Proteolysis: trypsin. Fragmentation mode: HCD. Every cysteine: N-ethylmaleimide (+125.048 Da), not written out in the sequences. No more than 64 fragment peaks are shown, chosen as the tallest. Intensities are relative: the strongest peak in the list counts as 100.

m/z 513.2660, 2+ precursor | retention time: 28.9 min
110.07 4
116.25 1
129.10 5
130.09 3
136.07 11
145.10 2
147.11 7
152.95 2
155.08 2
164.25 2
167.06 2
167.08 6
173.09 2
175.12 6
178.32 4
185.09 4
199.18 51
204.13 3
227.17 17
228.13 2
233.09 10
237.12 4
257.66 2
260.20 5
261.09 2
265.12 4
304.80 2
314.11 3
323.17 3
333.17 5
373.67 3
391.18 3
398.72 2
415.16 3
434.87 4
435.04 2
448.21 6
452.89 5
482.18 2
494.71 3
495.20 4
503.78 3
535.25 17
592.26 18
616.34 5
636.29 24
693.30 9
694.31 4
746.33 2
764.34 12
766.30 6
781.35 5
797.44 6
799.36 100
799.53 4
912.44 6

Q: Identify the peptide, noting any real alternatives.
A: LIYTSTGDR [very strong, 99%]

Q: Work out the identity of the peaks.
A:
136.07,immonium Y
175.12,y1
199.18,a2
227.17,b2
237.12,int. YT-28
265.12,int. YT
391.18,y7-18^2+
448.21,y4
535.25,y5
636.29,y6
781.35,y7-18
799.36,y7
912.44,y8

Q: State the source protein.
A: Coatomer subunit beta' (FGENESH: predicted gene_1.424, A0A0K3C6U5, Rhodotorula toruloides), residues 704 to 712; the same sequence is also encoded elsewhere (other genes: 3).

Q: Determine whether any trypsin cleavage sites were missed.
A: No.

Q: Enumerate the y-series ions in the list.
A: y1, y4, y5, y6, y7 and y8.

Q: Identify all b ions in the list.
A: b2.